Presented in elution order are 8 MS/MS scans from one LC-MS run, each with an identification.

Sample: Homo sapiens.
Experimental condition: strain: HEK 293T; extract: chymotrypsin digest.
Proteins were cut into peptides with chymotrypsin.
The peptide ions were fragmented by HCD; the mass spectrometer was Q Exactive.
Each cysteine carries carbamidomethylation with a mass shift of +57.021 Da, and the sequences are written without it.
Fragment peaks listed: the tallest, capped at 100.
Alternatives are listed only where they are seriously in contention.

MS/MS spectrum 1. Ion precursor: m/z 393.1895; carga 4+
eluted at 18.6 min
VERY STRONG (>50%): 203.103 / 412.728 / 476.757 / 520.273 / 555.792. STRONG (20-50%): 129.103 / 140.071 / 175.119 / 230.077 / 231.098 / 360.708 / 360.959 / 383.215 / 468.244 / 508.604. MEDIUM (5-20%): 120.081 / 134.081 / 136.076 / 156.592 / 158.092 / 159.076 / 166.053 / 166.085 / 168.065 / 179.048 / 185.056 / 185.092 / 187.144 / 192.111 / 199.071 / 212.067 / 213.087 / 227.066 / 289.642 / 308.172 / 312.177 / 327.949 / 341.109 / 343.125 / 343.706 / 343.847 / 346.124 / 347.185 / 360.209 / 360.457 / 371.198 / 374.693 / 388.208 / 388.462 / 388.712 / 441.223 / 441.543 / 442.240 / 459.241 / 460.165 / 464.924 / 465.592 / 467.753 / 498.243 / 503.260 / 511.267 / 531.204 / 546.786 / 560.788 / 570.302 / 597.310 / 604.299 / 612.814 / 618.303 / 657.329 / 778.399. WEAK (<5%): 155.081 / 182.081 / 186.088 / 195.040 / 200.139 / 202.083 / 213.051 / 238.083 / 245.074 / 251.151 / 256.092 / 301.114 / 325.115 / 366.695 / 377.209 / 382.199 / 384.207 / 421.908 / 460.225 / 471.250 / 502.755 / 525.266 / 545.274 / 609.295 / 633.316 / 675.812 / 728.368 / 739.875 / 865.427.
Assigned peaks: 175.119 is y1, 312.177 is y2, 156.592 is y2(2+), 383.215 is y3, 192.111 is y3(2+), 498.243 is y4, 597.310 is y5, 377.209 is y6(2+), 412.728 is y7(2+), 476.757 is y8(2+), 520.273 is y9(2+), 347.185 is y9(3+), 555.792 is y10(2+), 612.814 is y11(2+), 231.098 is b2, 346.124 is b3, 460.165 is b4, 531.204 is b5, 158.092 is y1-NH3, 467.753 is y8-H2O(2+), 468.244 is y8-NH3(2+), 511.267 is y9-H2O(2+), 546.786 is y10-H2O(2+), 604.299 is y11-NH3(2+), 213.087 is b2-H2O, 203.103 is a2, 159.076 is int. AS, 186.088 is int. NA, 202.083 is int. DN-CO, 227.066 is int. ED-H2O, 230.077 is int. DN, 245.074 is int. ED, 301.114 is int. DNA, 442.240 is int. ARVD
Leading candidate: TEDNASQARVDAHR
Confidence: confident, 99%
Precursor mass error: -0.2 ppm

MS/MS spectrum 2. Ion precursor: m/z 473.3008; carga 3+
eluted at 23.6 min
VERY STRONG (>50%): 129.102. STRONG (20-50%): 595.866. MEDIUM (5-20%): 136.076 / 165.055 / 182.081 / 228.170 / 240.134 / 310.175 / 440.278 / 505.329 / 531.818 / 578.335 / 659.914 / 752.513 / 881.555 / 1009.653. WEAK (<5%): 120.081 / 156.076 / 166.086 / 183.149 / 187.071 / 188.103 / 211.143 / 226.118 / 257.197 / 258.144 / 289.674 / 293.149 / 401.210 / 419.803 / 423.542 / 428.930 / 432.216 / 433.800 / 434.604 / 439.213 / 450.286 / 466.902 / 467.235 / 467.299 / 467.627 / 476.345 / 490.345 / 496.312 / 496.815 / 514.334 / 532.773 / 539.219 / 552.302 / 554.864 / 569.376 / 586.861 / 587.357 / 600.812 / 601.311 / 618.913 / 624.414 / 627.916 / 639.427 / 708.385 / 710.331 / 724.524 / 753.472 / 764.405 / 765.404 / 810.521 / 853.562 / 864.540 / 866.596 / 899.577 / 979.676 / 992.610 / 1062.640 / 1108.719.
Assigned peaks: 182.081 is y1, 310.175 is y2, 552.302 is y4, 531.818 is y9(2+), 595.866 is y10(2+), 659.914 is y11(2+), 440.278 is y11(3+), 228.170 is b2, 866.596 is b8, 433.800 is b8(2+), 979.676 is b9, 490.345 is b9(2+), 1108.719 is b10, 554.864 is b10(2+), 618.913 is b11(2+), 293.149 is y2-NH3, 586.861 is y10-H2O(2+), 587.357 is y10-NH3(2+), 211.143 is b2-NH3, 467.299 is parent-H2O(3+), 467.627 is parent-NH3(3+), 136.076 is immonium Y
Leading candidate: VKKAARVIIEKY
Confidence: confident, 99%
Precursor mass error: -0.8 ppm

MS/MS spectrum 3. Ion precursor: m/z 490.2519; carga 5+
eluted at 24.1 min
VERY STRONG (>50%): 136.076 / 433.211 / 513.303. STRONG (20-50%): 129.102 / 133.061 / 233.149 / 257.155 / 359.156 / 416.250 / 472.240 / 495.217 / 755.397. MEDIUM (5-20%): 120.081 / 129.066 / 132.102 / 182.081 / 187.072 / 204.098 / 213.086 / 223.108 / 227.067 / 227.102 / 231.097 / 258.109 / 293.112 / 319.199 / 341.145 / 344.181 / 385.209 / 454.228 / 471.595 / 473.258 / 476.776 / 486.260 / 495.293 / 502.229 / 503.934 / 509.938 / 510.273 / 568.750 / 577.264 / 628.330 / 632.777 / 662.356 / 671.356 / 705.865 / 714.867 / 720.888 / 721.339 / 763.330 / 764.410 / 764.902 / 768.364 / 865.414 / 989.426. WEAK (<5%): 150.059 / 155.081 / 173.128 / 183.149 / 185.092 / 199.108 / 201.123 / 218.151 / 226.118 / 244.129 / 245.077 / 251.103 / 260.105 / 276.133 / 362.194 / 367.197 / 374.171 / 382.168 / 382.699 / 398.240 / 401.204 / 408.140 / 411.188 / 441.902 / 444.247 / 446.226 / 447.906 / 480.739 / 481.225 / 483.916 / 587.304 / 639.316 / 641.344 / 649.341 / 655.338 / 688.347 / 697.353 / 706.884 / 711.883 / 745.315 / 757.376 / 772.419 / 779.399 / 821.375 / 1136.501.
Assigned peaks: 218.151 is y2, 319.199 is y3, 416.250 is y4, 513.303 is y5, 257.155 is y5(2+), 628.330 is y6, 757.376 is y7, 486.260 is b4, 587.304 is b5, 772.419 is b7, 671.356 is b13(2+), 447.906 is b13(3+), 720.888 is b14(2+), 764.410 is b15(2+), 509.938 is b15(3+), 129.102 is y1-H2O, 398.240 is y4-H2O, 495.293 is y5-H2O, 755.397 is b7-NH3, 662.356 is b13-H2O(2+), 711.883 is b14-H2O(2+), 201.123 is a2, 367.197 is int. PPTA, 408.140 is int. YED, 411.188 is int. DPPT, 136.076 is immonium Y, 510.273 is b15(3+) M+1
Leading candidate: LDKETGKPKGDATVSYEDPPTAK
Confidence: confident, 99%
Precursor mass error: +0.2 ppm

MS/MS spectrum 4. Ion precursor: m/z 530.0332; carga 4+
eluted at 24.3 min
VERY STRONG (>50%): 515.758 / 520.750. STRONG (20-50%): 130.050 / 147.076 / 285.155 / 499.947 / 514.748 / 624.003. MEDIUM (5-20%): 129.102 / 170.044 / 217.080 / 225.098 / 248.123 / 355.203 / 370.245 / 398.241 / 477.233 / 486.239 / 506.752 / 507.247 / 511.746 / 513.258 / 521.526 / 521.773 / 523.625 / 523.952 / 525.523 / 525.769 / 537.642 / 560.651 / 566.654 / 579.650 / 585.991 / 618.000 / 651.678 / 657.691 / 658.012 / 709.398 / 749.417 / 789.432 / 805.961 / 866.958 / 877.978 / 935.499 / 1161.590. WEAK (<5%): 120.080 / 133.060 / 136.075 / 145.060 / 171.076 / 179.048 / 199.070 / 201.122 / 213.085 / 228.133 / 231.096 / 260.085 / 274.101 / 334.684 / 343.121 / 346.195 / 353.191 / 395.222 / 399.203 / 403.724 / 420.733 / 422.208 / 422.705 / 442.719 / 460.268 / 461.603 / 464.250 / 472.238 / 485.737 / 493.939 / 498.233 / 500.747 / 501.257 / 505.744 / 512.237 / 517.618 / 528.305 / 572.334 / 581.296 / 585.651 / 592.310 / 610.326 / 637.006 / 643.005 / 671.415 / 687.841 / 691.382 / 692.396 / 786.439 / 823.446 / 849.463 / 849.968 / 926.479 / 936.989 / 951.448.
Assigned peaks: 147.076 is y1, 248.123 is y2, 225.098 is b2, 353.191 is b3, 610.326 is b5, 709.398 is b6, 355.203 is b6(2+), 403.724 is b7(2+), 460.268 is b8(2+), 461.603 is b12(3+), 749.417 is b13(2+), 499.947 is b13(3+), 805.961 is b14(2+), 537.642 is b14(3+), 849.463 is b15(2+), 566.654 is b15(3+), 877.978 is b16(2+), 585.651 is b16(3+), 935.499 is b17(2+), 624.003 is b17(3+), 657.691 is b18(3+), 130.050 is y1-NH3, 231.096 is y2-NH3, 592.310 is b5-H2O, 691.382 is b6-H2O, 346.195 is b6-H2O(2+), 789.432 is b7-NH3, 395.222 is b7-NH3(2+), 926.479 is b17-H2O(2+), 525.523 is parent-H2O(4+), 525.769 is parent-NH3(4+), 260.085 is int. SGD, 274.101 is int. GDT, 849.968 is b15(2+) M+1
Leading candidate: HSKKEVPIHRVADISGDTQ
Confidence: confident, 99%
Precursor mass error: +0.6 ppm

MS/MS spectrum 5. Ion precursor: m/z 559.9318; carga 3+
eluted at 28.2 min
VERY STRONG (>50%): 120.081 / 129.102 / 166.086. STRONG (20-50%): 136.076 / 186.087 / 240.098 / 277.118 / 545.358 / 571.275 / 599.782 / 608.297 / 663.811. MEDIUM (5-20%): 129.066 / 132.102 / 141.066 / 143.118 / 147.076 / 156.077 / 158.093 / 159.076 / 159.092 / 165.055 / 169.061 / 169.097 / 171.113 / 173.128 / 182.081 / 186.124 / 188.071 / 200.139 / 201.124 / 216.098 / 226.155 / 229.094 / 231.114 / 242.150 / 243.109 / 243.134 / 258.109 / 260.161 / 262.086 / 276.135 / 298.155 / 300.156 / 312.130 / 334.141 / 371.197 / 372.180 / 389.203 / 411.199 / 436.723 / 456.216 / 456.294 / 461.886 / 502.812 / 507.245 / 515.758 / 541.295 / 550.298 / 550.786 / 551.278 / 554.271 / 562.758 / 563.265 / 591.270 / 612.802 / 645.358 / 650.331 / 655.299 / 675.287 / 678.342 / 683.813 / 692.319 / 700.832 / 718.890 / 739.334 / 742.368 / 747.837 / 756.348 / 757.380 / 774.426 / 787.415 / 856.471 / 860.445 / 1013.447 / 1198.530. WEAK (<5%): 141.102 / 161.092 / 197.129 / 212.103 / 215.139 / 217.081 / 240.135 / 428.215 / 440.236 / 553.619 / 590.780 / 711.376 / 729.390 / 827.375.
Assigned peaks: 166.086 is y1, 158.093 is b2(2+), 507.245 is b9(2+), 571.275 is b10(2+), 599.782 is b11(2+), 663.811 is b12(2+), 692.319 is b13(2+), 756.348 is b14(2+), 276.135 is y2-H2O, 277.118 is y2-NH3, 334.141 is y3-NH3, 298.155 is b2-NH3, 562.758 is b10-NH3(2+), 590.780 is b11-H2O(2+), 591.270 is b11-NH3(2+), 655.299 is b12-NH3(2+), 683.813 is b13-NH3(2+), 747.837 is b14-NH3(2+), 243.109 is int. GQG, 120.081 is immonium F, 159.092 is immonium W, 563.265 is b10-NH3(2+) M+1
Leading candidate: KWEDRGPSGQGQGQF picked at isotope +1
Confidence: confident, 99%

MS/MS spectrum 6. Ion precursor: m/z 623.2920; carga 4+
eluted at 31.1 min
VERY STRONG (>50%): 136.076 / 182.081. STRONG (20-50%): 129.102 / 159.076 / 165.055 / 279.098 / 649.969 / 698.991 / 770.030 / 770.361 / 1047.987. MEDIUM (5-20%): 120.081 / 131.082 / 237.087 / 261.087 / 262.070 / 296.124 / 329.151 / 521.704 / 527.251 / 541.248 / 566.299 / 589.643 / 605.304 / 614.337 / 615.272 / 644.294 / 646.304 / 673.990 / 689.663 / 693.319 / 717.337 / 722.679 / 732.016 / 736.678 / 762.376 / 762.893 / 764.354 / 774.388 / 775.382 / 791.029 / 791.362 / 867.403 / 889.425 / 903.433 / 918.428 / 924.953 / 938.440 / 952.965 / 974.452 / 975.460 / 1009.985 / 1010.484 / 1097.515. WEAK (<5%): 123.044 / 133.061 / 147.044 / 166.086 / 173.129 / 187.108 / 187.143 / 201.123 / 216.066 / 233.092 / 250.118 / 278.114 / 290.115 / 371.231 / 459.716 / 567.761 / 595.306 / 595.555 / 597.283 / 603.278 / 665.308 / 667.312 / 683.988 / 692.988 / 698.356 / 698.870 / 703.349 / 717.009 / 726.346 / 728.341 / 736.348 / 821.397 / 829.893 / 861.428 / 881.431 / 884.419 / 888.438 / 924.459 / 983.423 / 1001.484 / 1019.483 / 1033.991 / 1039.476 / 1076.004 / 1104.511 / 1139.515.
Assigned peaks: 182.081 is y1, 296.124 is y2, 884.419 is y7, 159.076 is b2, 290.115 is b3, 1019.483 is b10, 567.761 is b11(2+), 603.278 is b12(2+), 667.312 is b13(2+), 974.452 is b19(2+), 649.969 is b19(3+), 1047.987 is b20(2+), 698.991 is b20(3+), 1097.515 is b21(2+), 732.016 is b21(3+), 770.030 is b22(3+), 278.114 is y2-H2O, 279.098 is y2-NH3, 867.403 is y7-NH3, 938.440 is y8-NH3, 1139.515 is y10-NH3, 791.362 is y14-NH3(2+), 1001.484 is b10-H2O, 829.893 is b17-H2O(2+), 1039.476 is b20-NH3(2+), 131.082 is a2, 120.081 is immonium F, 136.076 is immonium Y, 770.361 is b22(3+) M+1
Leading candidate: TGMGNSTNKKDAQSNAARDFVNY picked at isotope +1
Confidence: confident, 99%

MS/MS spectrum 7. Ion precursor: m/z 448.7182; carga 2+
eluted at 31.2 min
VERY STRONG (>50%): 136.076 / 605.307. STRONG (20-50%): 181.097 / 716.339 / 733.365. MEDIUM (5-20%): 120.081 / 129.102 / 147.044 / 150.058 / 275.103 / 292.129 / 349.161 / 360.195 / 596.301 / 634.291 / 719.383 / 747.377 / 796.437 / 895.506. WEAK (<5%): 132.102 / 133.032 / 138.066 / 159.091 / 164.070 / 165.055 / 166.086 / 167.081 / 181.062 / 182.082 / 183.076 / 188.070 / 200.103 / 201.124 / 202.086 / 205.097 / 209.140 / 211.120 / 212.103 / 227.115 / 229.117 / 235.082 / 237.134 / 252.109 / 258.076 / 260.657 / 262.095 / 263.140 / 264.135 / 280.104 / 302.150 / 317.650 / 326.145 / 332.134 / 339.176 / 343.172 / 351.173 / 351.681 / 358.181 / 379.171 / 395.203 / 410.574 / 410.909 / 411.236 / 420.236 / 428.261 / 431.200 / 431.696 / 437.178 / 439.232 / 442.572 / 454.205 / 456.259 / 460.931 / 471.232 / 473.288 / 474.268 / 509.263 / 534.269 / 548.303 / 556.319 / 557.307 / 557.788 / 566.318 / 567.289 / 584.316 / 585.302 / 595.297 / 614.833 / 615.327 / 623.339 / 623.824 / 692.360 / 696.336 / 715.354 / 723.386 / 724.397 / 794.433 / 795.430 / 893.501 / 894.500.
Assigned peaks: 150.058 is y1, 263.140 is y2, 534.269 is y4, 605.307 is y5, 733.365 is y6, 292.129 is b2, 634.291 is b5, 317.650 is b5(2+), 747.377 is b6, 715.354 is y6-H2O, 716.339 is y6-NH3, 358.181 is y6-H2O(2+), 275.103 is b2-NH3, 264.135 is a2, 719.383 is a6, 200.103 is int. QA, 201.124 is int. DL-CO, 229.117 is int. DL, 343.172 is int. ARD, 456.259 is int. ARDL, 471.232 is int. QARD, 136.076 is immonium Y
Leading candidate: YQARDLM
Confidence: confident, 99%
Precursor mass error: -0.4 ppm

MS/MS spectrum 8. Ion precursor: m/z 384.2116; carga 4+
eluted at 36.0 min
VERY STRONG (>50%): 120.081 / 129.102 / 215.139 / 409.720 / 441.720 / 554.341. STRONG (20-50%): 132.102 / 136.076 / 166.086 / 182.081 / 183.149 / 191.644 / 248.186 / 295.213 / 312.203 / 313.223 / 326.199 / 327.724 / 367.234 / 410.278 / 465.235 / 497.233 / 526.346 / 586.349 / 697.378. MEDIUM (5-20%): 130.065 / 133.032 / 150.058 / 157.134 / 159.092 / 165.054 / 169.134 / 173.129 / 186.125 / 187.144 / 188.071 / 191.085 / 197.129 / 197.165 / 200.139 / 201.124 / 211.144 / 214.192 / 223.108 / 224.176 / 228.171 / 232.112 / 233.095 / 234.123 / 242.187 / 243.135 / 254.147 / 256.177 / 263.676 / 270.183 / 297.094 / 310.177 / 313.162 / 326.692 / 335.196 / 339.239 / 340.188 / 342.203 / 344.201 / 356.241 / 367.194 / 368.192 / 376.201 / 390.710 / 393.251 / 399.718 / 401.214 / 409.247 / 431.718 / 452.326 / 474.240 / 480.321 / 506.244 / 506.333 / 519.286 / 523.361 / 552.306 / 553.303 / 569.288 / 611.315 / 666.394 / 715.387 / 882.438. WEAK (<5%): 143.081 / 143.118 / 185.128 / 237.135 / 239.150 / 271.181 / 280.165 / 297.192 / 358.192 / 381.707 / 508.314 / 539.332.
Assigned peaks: 150.058 is y1, 297.094 is y2, 882.438 is y7, 441.720 is y7(2+), 506.244 is y8(2+), 611.315 is y10(2+), 200.139 is b2, 313.223 is b3, 410.278 is b4, 523.361 is b5, 233.095 is y4-NH3(2+), 409.720 is y7-CH4SO(2+), 474.240 is y8-CH4SO(2+), 497.233 is y8-H2O(2+), 295.213 is b3-H2O, 393.251 is b4-NH3, 197.129 is b4-NH3(2+), 506.333 is b5-NH3, 339.239 is int. KLP, 340.188 is int. PIE, 452.326 is int. KLPI, 586.349 is int. PRFGK, 120.081 is immonium F
Leading candidate: AKLPIEPRFGKM[Oxidation]M
Confidence: fairly confident, 95%
Precursor mass error: -2.2 ppm